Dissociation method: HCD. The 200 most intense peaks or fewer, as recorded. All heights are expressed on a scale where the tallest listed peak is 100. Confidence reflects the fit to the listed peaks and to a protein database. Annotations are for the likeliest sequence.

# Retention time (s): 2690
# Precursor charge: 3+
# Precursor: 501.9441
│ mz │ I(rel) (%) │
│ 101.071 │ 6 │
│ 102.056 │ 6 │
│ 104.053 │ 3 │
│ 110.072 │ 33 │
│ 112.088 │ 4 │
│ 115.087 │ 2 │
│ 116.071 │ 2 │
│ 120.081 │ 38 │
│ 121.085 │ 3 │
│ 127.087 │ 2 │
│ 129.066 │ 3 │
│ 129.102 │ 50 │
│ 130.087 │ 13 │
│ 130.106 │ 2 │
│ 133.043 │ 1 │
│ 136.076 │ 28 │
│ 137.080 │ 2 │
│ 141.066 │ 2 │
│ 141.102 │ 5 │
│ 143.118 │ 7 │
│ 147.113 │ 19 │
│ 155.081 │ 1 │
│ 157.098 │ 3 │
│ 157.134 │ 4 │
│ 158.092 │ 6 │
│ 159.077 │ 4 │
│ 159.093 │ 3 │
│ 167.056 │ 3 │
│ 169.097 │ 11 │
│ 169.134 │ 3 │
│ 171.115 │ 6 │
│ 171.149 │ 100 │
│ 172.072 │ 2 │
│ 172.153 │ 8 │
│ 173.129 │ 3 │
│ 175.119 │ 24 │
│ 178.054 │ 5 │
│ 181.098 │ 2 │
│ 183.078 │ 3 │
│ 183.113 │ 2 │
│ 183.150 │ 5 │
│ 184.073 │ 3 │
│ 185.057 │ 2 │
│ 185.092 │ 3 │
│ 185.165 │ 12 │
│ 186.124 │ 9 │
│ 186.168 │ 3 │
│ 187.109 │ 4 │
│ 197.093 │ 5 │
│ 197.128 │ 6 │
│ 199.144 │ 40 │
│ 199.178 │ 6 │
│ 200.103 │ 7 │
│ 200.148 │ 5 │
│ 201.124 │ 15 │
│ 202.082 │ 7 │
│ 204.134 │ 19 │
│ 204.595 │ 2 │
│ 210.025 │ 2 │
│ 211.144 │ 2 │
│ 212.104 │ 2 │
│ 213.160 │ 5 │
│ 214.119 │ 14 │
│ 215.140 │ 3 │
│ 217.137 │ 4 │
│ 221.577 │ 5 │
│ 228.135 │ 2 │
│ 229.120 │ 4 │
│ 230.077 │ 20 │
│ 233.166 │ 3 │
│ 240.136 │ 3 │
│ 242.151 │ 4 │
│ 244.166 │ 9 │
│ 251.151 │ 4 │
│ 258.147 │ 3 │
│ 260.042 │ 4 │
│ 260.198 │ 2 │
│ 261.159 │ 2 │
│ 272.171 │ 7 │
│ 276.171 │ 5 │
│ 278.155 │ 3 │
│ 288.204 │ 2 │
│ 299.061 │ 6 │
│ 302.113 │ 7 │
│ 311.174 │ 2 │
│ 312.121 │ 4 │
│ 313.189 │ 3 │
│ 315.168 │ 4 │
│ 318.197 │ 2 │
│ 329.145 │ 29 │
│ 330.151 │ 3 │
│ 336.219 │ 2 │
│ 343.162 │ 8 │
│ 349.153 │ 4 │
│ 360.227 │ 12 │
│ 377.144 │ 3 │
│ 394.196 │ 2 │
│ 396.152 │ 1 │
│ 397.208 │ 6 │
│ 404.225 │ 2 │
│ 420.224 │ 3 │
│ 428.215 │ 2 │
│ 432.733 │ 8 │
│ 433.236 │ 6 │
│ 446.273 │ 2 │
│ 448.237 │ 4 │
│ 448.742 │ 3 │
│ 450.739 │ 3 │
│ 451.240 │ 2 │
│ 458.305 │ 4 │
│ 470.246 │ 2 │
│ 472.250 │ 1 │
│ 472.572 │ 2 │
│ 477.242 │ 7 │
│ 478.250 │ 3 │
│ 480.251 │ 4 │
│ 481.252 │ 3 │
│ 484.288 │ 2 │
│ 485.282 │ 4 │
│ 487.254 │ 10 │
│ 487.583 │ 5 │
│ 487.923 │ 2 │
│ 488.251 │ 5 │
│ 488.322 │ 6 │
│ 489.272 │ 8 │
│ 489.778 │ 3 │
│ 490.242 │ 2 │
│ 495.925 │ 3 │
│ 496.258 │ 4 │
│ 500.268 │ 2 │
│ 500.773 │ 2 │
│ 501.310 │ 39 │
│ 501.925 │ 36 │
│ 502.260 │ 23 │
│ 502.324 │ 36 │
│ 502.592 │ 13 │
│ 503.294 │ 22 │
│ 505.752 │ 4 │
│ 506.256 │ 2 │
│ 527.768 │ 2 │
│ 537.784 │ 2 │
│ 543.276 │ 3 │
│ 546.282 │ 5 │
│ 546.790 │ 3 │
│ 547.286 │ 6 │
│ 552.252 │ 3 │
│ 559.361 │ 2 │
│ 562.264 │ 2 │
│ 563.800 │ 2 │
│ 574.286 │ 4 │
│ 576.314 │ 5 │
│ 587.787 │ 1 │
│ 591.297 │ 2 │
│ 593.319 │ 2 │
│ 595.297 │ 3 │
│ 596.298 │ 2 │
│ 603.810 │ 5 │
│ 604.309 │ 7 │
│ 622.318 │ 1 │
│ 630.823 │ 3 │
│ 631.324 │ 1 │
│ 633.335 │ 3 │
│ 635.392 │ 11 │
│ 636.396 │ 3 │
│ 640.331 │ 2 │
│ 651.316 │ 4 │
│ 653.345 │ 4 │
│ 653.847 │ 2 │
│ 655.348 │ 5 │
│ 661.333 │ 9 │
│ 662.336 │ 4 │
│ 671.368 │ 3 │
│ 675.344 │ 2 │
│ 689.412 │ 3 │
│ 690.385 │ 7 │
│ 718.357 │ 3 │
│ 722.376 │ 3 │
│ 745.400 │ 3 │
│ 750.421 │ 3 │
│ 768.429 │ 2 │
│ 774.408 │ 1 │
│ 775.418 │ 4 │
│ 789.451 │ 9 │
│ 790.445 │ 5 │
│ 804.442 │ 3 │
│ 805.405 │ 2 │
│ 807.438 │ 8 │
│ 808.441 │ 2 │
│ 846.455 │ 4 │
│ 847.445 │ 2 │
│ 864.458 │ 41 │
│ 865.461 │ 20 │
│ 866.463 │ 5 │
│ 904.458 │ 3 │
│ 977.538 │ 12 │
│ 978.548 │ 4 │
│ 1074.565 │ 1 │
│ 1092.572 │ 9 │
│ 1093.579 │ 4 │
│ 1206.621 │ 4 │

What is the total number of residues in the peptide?
Residues: 15.

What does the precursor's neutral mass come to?
Neutral mass = 3 × (m/z − 1.00728) = 1502.810 Da.

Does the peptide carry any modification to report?
Nope.

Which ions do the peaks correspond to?
immonium F 120.081
immonium F isotope 121.085
y1-H2O 129.102
y1-NH3 130.087
y1-H2O isotope 130.106
y1 147.113
a2 171.149
a2 isotope 172.153
y2-H2O 186.124
y2-NH3 187.109
b2 199.144
b2 isotope 200.148
y2 204.134
internal GVG 214.119
internal LGG 228.135
internal GGD 230.077
internal VVN 313.189
y6++ 318.197
internal VND 329.145
internal VND isotope 330.151
internal NDL 343.162
y4 360.227
internal GGDF 377.144
y8++ 404.225
internal VVND 428.215
y9++ 432.733
y9++ isotope 433.236
y5 488.322
y10++ 489.272
y10++ isotope 489.778
y11-H2O++ 537.784
b11-H2O++ 563.800
y12-NH3++ 595.297
y12++ 603.810
y12++ isotope 604.309
y6 635.392
y6 isotope 636.396
y13++ 653.345
y13++ isotope 653.847
y7 750.421
y8 807.438
y8 isotope 808.441
y9-H2O 846.455
y9 864.458
y9 isotope 865.461
y9 2nd isotope 866.463
y10 977.538
y10 isotope 978.548
y11-H2O 1074.565
y11 1092.572
y11 isotope 1093.579
y12 1206.621

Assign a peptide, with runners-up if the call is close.
VVVNDLGGDFKGVGK (99%)

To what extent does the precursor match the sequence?
Calc. m/z 501.9437, error +0.8 ppm.